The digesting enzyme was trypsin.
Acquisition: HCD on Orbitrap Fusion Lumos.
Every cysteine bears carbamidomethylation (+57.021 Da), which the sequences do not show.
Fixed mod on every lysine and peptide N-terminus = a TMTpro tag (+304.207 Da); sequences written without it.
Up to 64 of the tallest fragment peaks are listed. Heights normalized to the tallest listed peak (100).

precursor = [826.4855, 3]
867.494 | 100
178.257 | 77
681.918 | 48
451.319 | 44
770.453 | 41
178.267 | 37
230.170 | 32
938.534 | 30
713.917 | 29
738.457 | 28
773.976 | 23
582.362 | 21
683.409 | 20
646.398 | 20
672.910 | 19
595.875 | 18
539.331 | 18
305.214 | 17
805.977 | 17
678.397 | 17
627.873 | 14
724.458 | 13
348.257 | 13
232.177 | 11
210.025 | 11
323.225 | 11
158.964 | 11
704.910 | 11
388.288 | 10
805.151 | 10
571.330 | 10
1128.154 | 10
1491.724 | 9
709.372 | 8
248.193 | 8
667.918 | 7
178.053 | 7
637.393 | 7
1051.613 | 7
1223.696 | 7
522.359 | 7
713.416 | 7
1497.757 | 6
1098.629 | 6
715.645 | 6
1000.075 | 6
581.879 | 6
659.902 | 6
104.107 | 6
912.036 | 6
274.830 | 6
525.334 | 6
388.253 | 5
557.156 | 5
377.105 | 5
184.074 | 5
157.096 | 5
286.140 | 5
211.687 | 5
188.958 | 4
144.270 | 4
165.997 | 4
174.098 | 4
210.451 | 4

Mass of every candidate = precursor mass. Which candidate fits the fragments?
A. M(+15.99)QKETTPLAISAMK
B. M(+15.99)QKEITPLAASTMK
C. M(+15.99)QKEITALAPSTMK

M(+15.99)QKEITALAPSTMK, candidate C. Matched fragment ions of the b and y series: 3 for A, 8 for B and 12 for C.

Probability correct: 99%
Assignments: 867.494: y5+ | 451.319: y1+ | 938.534: y6+ | 713.917: b7++ | 582.362: y2+ | 683.409: y3+ | 305.214: whole tag | 805.977: b9++ | 678.397: b6++ | 627.873: b5++ | 704.910: b7-H2O++ | 805.151: prec-CH4SO+++ | 571.330: b4++ | 1051.613: y7+ | 1223.696: y9+ | 286.140: int. PST